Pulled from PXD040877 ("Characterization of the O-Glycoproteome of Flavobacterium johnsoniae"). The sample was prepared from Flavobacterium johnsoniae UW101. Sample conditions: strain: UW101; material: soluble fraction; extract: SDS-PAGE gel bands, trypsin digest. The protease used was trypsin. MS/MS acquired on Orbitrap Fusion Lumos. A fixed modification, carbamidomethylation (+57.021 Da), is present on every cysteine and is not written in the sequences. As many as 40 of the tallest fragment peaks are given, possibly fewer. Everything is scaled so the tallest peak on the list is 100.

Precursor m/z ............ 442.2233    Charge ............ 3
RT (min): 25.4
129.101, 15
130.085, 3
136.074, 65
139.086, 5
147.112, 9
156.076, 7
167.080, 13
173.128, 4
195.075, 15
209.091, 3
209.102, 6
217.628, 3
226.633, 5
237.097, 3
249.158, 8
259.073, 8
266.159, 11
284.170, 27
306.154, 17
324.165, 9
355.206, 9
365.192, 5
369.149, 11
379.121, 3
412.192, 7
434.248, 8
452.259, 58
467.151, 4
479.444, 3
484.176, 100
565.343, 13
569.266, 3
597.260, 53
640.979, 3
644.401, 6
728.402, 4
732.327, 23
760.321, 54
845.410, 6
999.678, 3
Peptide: RN[Ammonia-loss]DDIYIPAHK
Est. probability: 75%
Measured neutral mass: 1323.648 Da
Fragment assignments: y1 147.112 | y2 284.170 | y3 355.206 | y4 452.259 | y4^2+ 226.633 | y5 565.343 | y6 728.402 | b3 369.149 | b4 484.176 | b5 597.260 | b6 760.321 | y1-H2O 129.101 | y1-NH3 130.085 | y2-H2O 266.159 | y4-H2O 434.248 | b2-NH3 237.097 | b4-NH3 467.151 | a5 569.266 | a6 732.327 | internal AH 209.102 | internal PAH 306.154 | immonium Y 136.074